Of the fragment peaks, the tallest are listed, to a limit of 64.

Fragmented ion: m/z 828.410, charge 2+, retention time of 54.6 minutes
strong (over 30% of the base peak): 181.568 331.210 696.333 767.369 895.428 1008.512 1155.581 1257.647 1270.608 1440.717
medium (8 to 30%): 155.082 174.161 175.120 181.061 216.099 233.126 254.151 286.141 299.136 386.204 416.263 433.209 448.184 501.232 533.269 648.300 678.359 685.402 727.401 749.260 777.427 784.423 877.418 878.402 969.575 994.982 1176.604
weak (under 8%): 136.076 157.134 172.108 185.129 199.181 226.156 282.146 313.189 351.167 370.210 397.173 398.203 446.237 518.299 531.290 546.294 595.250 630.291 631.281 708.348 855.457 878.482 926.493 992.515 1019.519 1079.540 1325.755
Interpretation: SQK[+42.0106]DFIQAYSDGVR
Probability: 99%
Alternatives: none
Theoretical neutral mass: 1654.7951 Da
Matched intensity: 63%
Stretches of unproven order: S1-Q2, G12-V13
Assignments:
136.076: Y immonium
175.120: y1+
216.099: b2+
286.141: int. K[+42.0106]D
313.189: int. IQA
331.210: y3+
386.204: b3+
433.209: int. K[+42.0106]DF
446.237: y4+
501.232: b4+
533.269: y5+
546.294: int. K[+42.0106]DFI
630.291: b5-H2O+
648.300: b5+
696.333: y6+
767.369: y7+
877.418: y8-H2O+
878.402: y8-NH3+
895.428: y8+
1008.512: y9+
1155.581: y10+
1270.608: y11+
1440.717: y12+

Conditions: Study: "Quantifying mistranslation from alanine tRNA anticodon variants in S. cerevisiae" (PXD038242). Origin (species): Saccharomyces cerevisiae. Recorded for this sample: material: cells; medium: medium lacking leucine and uracil. Cleaved with trypsin. Fragmentation by HCD; spectra measured on Orbitrap Eclipse.